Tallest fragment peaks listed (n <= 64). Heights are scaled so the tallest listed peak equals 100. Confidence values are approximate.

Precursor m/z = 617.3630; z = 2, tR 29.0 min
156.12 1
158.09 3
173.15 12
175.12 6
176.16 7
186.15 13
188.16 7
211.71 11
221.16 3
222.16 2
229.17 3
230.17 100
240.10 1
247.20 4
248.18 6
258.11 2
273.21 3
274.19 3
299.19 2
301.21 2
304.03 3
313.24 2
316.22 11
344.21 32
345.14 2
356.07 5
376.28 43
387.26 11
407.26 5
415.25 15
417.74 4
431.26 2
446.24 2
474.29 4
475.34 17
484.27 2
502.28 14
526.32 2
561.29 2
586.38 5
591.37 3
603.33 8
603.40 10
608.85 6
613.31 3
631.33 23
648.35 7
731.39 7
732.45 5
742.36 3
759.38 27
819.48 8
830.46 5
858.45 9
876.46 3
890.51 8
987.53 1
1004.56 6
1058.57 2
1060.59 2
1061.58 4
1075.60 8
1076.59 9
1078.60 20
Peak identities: 376.28 y(1) +K[+229.1629], 475.34 y(2) +V, 603.40 y(3) +Q, 732.45 y(4) +E, 819.48 y(5) +S, 890.51 y(6) +A, 344.21 b(1) +[+229.1629]-N, 415.25 b(2) +A, 502.28 b(3) +S, 631.33 b(4) +E, 759.38 b(5) +Q, 858.45 b(6) +V, 586.38 y(3)-NH3, 484.27 b(3)-H2O, 613.31 b(4)-H2O, 742.36 b(5)-NH3, 316.22 a(1), 387.26 a(2), 474.29 a(3), 603.33 a(4), 731.39 a(5), 830.46 a(6), 608.85 precursor-NH3^2, 240.10 EQ-H2O internal, 258.11 EQ internal, 345.14 SEQ internal, 230.17 intact tag
Match: [+229.1629]-NASEQVK[+229.1629] 99%
Molecular formula: C47[13C]8H94N12[15N]2O17
Calculated monoisotopic mass: 1232.7130 Da
Error: -1.3 ppm
Share of listed intensity explained: 68%
Cleavages seen: 6 of 6

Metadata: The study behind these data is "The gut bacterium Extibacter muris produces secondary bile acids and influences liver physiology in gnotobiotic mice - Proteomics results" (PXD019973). Source species: Mus musculus. The protein sample was treated with trypsin for digestion. The instrument in this experiment was Q Exactive HF.